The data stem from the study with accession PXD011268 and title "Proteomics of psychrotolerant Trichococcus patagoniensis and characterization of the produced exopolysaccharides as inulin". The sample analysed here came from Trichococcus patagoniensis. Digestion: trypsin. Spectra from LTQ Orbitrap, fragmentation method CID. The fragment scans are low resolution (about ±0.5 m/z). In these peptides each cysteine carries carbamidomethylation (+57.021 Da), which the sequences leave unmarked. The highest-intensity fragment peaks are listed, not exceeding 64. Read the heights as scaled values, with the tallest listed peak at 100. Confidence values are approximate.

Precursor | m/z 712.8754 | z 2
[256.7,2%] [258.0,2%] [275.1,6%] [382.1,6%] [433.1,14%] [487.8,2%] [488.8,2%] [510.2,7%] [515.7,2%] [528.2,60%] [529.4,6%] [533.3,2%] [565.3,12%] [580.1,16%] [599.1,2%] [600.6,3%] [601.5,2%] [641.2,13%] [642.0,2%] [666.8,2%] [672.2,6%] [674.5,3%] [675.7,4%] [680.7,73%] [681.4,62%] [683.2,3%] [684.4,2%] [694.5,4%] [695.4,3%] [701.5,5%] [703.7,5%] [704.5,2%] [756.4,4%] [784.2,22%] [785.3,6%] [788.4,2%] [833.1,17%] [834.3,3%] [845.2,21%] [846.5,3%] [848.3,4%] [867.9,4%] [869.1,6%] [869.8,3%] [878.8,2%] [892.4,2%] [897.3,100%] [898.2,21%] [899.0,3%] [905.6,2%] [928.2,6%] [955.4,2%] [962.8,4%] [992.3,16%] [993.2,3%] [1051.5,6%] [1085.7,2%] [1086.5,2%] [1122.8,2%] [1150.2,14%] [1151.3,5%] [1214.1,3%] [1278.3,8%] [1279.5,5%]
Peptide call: (-17.03)-QLAHM(+15.99)GFIPGVQK [almost certain, 99%]
Formula: C65H101N17O17S | Calculated monoisotopic mass: 1423.7282 Da | Precursor error: +5.6 ppm | Bond coverage: 9 of 12 | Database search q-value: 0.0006 | Protein's organism: Trichococcus patagoniensis | Observed mass: 1423.736 Da | Order not fixed by the main ion series: Q1-A3, P9-G10
Ions assigned: 275.1 (y2), 528.2 (y5), 641.2 (y6), 788.4 (y7), 845.2 (y8), 992.3 (y9), 565.3 (y10++), 433.1 (b4), 580.1 (b5), 784.2 (b7), 897.3 (b8), 1051.5 (b10), 1150.2 (b11), 1278.3 (b12), 258.0 (y2-NH3), 510.2 (y5-H2O), 703.7 (prec-H2O++), 642.0 (y6 13C), 785.3 (b7 13C), 898.2 (b8 13C), 993.2 (y9 13C), 1151.3 (b11 13C), 1279.5 (b12 13C)